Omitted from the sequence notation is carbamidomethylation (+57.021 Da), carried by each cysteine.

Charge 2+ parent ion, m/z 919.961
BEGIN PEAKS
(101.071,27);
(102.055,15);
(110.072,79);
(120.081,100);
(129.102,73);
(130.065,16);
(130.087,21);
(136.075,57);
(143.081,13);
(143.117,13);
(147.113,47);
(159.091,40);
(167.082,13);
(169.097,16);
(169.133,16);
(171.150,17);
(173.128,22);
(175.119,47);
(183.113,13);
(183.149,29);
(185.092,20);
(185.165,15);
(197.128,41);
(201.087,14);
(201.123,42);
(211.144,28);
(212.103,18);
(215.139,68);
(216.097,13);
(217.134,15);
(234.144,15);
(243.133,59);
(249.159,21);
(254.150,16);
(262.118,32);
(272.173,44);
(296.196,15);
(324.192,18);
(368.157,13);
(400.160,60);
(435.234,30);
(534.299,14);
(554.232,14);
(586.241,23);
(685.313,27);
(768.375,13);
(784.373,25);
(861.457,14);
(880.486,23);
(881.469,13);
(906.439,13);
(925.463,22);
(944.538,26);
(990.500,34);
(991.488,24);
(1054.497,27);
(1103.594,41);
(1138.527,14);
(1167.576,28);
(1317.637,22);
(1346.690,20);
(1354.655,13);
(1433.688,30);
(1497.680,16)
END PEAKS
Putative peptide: EIVSGWLEM(ox)LMVYPR
Estimated probability: 50%
Other candidates: EIVSGWLEMLM(ox)VYPR, probability 50%
The site of the modification is ambiguous.
Neutral mass: 1837.907 Da
Annotated peaks for the leading candidate: 175.119 (y1), 272.173 (y2), 435.234 (y3), 534.299 (y4), 925.463 (y7), 1054.497 (y8), 1167.576 (y9), 243.133 (b2), 861.457 (y7-CH4SO), 990.500 (y8-CH4SO), 1103.594 (y9-CH4SO), 1346.690 (y11-CH4SO), 324.192 (b3-H2O), 102.055 (a1), 215.139 (a2), 136.075 (immonium Y), 159.091 (immonium W)

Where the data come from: The sample originates from Homo sapiens. Recorded for this sample: strain: VCaP; material: prostate cancer cell line. Digestion was done with trypsin. Mass spectrometer Q Exactive Plus, fragmentation HCD.